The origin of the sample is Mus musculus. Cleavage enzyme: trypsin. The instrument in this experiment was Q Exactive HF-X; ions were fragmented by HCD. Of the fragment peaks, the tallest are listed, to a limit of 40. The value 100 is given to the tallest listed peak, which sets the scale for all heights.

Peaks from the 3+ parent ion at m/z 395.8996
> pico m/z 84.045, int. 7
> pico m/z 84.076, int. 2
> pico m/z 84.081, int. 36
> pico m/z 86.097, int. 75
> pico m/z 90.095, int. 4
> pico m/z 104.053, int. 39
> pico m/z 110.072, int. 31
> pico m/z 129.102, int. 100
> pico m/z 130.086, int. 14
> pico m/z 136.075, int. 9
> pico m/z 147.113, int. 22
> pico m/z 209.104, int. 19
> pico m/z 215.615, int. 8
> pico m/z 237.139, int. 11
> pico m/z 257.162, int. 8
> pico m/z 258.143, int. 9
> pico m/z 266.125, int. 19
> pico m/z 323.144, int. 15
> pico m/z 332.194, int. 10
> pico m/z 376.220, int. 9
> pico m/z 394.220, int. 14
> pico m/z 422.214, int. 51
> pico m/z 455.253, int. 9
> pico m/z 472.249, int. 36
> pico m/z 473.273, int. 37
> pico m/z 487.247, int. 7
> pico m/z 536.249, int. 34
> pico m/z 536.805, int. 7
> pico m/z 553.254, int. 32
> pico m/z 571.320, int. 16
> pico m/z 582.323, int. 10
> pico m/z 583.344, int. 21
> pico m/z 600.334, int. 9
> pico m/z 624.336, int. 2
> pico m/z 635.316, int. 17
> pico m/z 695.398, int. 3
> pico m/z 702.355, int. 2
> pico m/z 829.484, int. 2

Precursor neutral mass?
Result 1184.677 Da; calc: (m/z − 1.00728) × 3.

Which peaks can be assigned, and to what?
147.113 = y1 +K, 376.220 = y3 +TQ, 473.273 = y4 +P, 237.139 = y4++, 829.484 = y7 +DKL, 536.805 = y9++ +KD, 600.334 = b5, 129.102 = y1-H2O, 130.086 = y1-NH3, 257.162 = y2-H2O, 258.143 = y2-NH3, 582.323 = b5-H2O, 84.045 = imm(Q-NH3), 84.081 = imm(K-NH3), 86.097 = imm(L/I)

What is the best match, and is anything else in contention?
IKDDKLPTQK (prob. 99%)

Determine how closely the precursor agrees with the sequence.
The computed m/z is 395.8994; the error is therefore +0.4 ppm.

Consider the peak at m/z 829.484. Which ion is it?
m/z 829.484 is labelled y7, which refers to the last 7 residues (DKLPTQK), charge 1+.